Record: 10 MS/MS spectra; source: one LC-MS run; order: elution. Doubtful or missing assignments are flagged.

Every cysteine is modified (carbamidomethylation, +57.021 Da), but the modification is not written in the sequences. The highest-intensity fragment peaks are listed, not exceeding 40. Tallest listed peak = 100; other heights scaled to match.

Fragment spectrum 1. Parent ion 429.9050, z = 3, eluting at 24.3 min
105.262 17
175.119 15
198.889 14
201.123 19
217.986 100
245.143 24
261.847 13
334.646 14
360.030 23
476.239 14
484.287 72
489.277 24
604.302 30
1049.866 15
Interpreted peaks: y5 604.30; y4++ 245.14; y4 489.28; y1 175.12
Possible sequences:
* TREALLDKADR - 85%
Explained intensity: 24%
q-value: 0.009

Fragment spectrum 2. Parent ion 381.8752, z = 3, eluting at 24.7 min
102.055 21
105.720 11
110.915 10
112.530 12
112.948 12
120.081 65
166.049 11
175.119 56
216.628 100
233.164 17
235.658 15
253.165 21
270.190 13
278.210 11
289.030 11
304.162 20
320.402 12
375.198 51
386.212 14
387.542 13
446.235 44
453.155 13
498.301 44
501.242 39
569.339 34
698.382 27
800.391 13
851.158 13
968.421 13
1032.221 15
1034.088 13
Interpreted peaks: y1 175.12; y3 375.20; y4 446.24; b4 498.30; b5 569.34; b6 698.38; imm E 102.06; b2-NH3 253.17; y2 304.16; b2 270.19
Possible sequences:
* LRVEAEAAER - 99%
Explained intensity: 43%
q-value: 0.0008

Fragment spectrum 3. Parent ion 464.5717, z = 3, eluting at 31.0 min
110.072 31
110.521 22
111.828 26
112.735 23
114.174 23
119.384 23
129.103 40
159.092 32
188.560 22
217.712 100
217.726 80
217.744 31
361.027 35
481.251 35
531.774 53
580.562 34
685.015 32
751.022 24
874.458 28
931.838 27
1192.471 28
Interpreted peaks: y9++ 531.77; y8++ 481.25; y7 874.46
Possible sequences:
* IDTTSELEKAER - 90%
Explained intensity: 15%
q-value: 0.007

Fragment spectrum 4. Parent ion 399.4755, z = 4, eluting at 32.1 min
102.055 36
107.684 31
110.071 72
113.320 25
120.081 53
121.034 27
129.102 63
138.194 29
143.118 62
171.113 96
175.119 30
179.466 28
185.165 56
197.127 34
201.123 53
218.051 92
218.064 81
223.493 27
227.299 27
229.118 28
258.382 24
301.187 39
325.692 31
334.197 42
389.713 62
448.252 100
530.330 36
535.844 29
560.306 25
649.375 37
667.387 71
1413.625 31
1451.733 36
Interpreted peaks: y8++ 448.25; b2 171.11; imm H 110.07; y6 667.39; y1-H2O 129.10; a2 143.12; y7-H2O++ 389.71; internal VT 201.12; y6++ 334.20; y3 301.19; y6-H2O 649.38; imm E 102.06; y5 530.33; internal VE 229.12; y10-H2O++ 560.31
Possible sequences:
* VAVTSEIVEHTKGPK - 90%
Explained intensity: 54%
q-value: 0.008

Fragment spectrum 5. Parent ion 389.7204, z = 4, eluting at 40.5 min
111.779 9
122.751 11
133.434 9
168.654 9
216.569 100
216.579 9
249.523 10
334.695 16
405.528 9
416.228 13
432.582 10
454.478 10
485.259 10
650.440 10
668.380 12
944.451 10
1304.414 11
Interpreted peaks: y5++ 334.70; y6++ 416.23; y5 668.38
Possible sequences:
* IAQLDLAYHDIKR - 60%

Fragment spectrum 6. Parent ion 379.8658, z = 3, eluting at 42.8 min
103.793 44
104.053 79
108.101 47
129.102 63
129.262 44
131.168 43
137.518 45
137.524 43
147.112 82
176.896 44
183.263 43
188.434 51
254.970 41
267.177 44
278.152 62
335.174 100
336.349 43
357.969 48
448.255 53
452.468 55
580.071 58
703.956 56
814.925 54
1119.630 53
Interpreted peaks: y3 335.17; y1 147.11; imm M 104.05; y1-H2O 129.10; y2 278.15; y4 448.26
Possible sequences:
* KIADMMIGMK - 90%
Explained intensity: 34%
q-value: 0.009

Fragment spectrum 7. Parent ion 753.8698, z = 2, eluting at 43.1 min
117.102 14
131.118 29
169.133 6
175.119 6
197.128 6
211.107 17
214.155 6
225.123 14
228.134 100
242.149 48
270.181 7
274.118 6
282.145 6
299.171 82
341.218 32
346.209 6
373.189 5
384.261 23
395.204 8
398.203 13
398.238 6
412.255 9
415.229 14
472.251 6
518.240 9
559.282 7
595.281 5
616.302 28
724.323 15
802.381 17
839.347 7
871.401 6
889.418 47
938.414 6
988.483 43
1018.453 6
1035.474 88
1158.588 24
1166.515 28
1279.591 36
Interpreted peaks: b2 228.13; y9 1035.47; internal QI 242.15; y11 1279.59; b3 341.22; y10 1166.52; b2-NH3 211.11; y6 724.32; y9++ 518.24; y3 395.20; y7 839.35; y8 938.41; internal PV-CO 169.13; b4 472.25; internal PV 197.13; internal QI-CO 214.16; y9-NH3 1018.45; y1 175.12; internal QIM 373.19; y5 595.28
Possible sequences:
* VQIMPVDEAEGYR - 99%
Explained intensity: 52%
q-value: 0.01

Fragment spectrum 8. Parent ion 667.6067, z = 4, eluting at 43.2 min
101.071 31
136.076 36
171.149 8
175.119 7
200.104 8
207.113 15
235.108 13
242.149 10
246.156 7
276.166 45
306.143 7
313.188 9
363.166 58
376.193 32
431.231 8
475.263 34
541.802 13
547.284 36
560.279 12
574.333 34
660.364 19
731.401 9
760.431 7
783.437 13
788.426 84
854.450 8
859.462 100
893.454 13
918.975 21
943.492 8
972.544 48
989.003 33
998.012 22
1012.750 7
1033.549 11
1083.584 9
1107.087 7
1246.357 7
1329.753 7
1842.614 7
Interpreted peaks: b11-H2O++ 547.28; y6 574.33; y5 475.26; b19-H2O++ 989.00; y4 376.19; b19++ 998.01; b17++ 918.98; b7 783.44; y18++ 893.45; b16++ 854.45; y10-NH3 943.49; y1 175.12; y8 760.43
Possible sequences:
* VTSREPIVGGDRPELTEASVVVSGGR - 90%
Explained intensity: 31%
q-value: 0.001

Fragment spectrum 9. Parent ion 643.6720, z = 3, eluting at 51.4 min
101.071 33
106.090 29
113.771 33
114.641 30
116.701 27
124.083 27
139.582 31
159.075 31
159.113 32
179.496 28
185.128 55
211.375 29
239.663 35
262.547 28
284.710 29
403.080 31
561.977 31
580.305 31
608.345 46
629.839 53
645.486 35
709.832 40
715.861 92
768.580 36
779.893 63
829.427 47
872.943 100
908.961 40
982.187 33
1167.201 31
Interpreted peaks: y16++ 872.94; y13++ 715.86; y14++ 779.89; b2 185.13; y11++ 629.84; y15++ 829.43; imm Q 101.07; y10++ 580.31
Possible sequences:
* LASVQGDVAESVEALRER - 90%
Explained intensity: 40%
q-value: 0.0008

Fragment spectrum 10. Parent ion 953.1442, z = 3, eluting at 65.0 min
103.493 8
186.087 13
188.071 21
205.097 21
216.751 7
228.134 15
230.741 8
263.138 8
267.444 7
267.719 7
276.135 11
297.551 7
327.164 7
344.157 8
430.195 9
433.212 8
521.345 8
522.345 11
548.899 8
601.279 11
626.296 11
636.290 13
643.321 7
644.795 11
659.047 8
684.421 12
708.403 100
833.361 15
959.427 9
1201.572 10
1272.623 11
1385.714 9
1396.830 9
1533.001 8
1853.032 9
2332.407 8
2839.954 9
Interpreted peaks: b11-NH3++ 636.29; y6 684.42; y11 1272.62; b10++ 601.28; b11++ 644.80; y12 1385.71; b8 959.43
Possible sequences:
* IADRMEENLESIALAESWDNGKPIR - 90%
Explained intensity: 16%
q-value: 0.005

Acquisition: Peptides were generated by digestion with trypsin. Spectra were acquired by HCD fragmentation; the instrument was Q Exactive.